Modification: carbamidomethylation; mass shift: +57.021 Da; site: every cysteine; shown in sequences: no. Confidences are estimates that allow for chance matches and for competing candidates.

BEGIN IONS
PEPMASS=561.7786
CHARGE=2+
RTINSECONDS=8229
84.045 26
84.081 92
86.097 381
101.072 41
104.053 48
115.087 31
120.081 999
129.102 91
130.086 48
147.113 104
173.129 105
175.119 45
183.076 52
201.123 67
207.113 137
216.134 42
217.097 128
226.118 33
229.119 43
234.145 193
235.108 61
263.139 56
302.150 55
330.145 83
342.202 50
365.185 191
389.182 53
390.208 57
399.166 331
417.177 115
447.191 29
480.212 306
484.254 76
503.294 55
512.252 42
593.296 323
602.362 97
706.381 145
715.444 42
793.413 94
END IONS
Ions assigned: {"84.045": "a1", "84.081": "immonium K-NH3", "86.097": "immonium L/I", "101.072": "immonium Q", "104.053": "immonium M", "120.081": "immonium F", "129.102": "y1-H2O", "130.086": "y1-NH3", "147.113": "y1", "173.129": "internal SL-CO", "183.076": "b2", "201.123": "internal SL", "207.113": "internal FS-CO", "216.134": "y2-H2O", "217.097": "internal FS-H2O", "229.119": "internal ID", "234.145": "y2", "235.108": "internal FS", "302.150": "a3", "330.145": "b3", "342.202": "internal LID", "365.185": "y3", "389.182": "a4", "399.166": "b4-H2O", "417.177": "b4", "447.191": "internal IDMS", "480.212": "y4", "512.252": "b5-H2O", "593.296": "y5", "706.381": "y6", "793.413": "y7"}
Proposed sequence: [Gln->pyro-Glu]-QAFSLIDMSK - 99%
Mods: cyclisation to pyroglutamate on the N-terminus
Theoretical neutral mass: 1121.5427 Da
Bonds covered: 8 of 9
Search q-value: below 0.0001
Organism: Dicentrarchus labrax
Measured neutral mass: 1121.543 Da

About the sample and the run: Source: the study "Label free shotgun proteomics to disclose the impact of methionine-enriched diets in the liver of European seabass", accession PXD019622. Sample organism: Dicentrarchus labrax. Sample details: material: liver; time: 85 days of feeding. The proteins underwent trypsin digestion. What were the spectra measured on? Q Exactive.